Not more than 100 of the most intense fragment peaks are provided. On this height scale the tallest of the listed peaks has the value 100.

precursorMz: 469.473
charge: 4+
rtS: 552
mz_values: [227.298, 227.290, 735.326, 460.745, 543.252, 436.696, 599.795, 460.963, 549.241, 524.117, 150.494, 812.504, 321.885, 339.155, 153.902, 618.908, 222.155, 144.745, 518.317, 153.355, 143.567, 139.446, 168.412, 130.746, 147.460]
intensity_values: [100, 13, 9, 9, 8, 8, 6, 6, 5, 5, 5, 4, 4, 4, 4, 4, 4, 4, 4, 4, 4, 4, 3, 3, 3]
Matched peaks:
y7+	735.326
y8++	436.696
y11++	543.252
y12++	599.795
b5+	549.241
b6++	339.155
Rank 1: QGHEPQLAAAHTDGASER - strong
PTMs: none
Monoisotopic mass: 1873.8667 Da
Matched intensity: 18%
Cleavages seen: 5 of 17
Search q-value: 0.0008
Order not shown by the fragments: Q1-P5, T12-R18

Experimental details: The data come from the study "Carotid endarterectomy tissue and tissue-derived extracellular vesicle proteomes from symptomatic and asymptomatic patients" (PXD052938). Sample source (organism): Homo sapiens. Digestion was done with trypsin. Recorded with HCD fragmentation (instrument: Orbitrap Exploris 480).